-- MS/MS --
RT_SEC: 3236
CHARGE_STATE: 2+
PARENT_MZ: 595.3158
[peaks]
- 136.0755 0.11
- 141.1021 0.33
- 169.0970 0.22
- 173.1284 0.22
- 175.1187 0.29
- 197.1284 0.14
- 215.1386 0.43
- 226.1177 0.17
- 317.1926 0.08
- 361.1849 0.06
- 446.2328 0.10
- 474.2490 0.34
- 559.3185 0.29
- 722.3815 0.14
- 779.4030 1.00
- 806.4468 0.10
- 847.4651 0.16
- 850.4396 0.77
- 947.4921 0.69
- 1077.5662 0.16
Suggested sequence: ELPAGYLEAAR
Chance of being right: 0.99
Modified residues: none
Formula: C53H84N14O17
Theoretical neutral mass: 1188.6139 Da
Mass error: +2.7 ppm
Matched intensity: 85%
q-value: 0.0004
Measured neutral mass: 1188.617 Da
Peak labels: 136.0755 (immonium Y), 141.1021 (internal PA-CO), 169.0970 (internal PA), 175.1187 (y1+), 215.1386 (a2+), 226.1177 (internal PAG), 317.1926 (y3+), 446.2328 (y4+), 474.2490 (y9++), 559.3185 (y5+), 722.3815 (y6+), 779.4030 (y7+), 850.4396 (y8+), 947.4921 (y9+)

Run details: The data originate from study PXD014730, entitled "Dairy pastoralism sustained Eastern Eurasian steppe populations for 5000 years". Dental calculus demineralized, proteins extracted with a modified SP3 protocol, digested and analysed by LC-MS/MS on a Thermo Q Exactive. The sample: organism: Homo sapiens (ancient); material: dental calculus; extract: demineralized, SP3 protein extraction. Proteins were cut into peptides with trypsin. Instrument | Q Exactive.